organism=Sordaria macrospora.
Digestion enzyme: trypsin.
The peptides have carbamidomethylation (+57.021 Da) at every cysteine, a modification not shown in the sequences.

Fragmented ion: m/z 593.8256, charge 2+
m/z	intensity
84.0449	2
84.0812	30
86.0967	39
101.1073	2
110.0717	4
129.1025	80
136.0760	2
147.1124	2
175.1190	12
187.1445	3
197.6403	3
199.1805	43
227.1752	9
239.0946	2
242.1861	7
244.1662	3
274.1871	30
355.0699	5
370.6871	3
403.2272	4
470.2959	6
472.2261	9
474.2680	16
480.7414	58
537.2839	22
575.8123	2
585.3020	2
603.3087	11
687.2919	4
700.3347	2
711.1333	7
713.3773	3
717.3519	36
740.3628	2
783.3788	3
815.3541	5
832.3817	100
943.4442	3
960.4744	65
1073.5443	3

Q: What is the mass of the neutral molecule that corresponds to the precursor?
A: 1185.637 Da, the result of (m/z minus 1.00728) times 2.

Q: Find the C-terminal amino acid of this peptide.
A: Residue: arginine (R).

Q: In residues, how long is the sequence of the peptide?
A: It contains 10 residues.

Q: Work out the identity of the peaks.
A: y1 at 175.1190 | y2 at 274.1871 | y3 at 403.2272 | y4 at 474.2680 | y5 at 603.3087 | y6 at 717.3519 | y7 at 832.3817 | y8 at 960.4744 | y8(2+) at 480.7414 | y9 at 1073.5443 | y9(2+) at 537.2839 | b2 at 227.1752 | b4 at 470.2959 | b6 at 713.3773 | y6-NH3 at 700.3347 | y7-NH3 at 815.3541 | y8-NH3 at 943.4442 | y8-NH3(2+) at 472.2261 | a2 at 199.1805 | internal LK at 242.1861 | E-H2O immonium at 84.0449 | K-NH3 immonium at 84.0812 | L/I immonium at 86.0967 | K immonium at 101.1073

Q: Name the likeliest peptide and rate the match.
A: LLKDNEAEVR 0.99